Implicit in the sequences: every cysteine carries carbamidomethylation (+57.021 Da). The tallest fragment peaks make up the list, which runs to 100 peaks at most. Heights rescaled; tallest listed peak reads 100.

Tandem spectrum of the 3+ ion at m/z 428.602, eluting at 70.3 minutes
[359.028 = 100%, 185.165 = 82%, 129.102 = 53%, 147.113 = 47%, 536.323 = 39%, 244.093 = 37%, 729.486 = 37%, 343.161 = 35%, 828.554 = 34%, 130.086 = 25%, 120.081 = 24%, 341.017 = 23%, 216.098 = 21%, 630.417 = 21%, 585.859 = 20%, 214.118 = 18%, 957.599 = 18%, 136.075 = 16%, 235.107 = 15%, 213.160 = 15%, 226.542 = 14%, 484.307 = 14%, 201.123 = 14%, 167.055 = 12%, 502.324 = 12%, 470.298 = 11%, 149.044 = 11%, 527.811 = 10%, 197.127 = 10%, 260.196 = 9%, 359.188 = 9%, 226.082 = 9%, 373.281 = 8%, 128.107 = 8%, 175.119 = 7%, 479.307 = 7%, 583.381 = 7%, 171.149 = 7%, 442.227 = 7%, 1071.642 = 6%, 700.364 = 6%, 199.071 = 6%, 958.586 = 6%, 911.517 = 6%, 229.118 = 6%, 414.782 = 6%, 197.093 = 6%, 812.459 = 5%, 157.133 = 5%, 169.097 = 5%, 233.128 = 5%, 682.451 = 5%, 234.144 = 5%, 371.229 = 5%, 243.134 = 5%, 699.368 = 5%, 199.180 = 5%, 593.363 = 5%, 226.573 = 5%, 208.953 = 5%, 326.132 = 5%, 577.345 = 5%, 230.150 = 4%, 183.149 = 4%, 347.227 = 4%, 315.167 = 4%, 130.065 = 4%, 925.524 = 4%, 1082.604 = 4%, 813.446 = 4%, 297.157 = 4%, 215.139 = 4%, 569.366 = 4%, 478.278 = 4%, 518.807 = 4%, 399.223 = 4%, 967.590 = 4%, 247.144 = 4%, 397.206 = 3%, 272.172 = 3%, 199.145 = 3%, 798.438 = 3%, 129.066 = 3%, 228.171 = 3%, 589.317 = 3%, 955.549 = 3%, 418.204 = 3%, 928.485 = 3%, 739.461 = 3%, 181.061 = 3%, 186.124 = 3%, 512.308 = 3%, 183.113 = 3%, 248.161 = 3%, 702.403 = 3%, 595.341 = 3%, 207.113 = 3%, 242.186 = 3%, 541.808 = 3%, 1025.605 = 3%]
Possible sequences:
  LVNEVVKELLK - very high
Modifications: none; Elemental formula: C59H106N14O17; Share of listed intensity explained: 48%; Protein: GatB/YqeY domain-containing protein (Ferpe_0992, H9UC58); Residues: 137-147; Protein's organism: Fervidobacterium pennivorans; Stretches of unproven order: none
Matched peaks:
a2: 185.165
y1-H2O: 129.102
y1: 147.113
y9++: 536.323
y6: 729.486
internal-VNE: 343.161
y7: 828.554
y1-NH3: 130.086
y5: 630.417
y10++: 585.859
y8: 957.599
b2: 213.160
y4-H2O: 484.307
y4: 502.324
y8-H2O++: 470.298
y9-NH3++: 527.811
y2: 260.196
y3: 373.281
y8++: 479.307
internal-VNEV: 442.227
y9: 1071.642
b8: 911.517
y7++: 414.782
internal-KEL: 371.229
y10-NH3++: 577.345
y2-H2O: 242.186

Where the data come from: Derived from Fervidobacterium pennivorans DSM 9078. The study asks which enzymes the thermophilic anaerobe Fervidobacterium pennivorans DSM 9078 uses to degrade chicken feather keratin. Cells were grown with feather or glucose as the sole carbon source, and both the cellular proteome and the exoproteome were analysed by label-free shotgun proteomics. Recorded for this sample: strain: DSM 9078; genome: CP003260. The digestion used trypsin. The instrument was Orbitrap Exploris 480.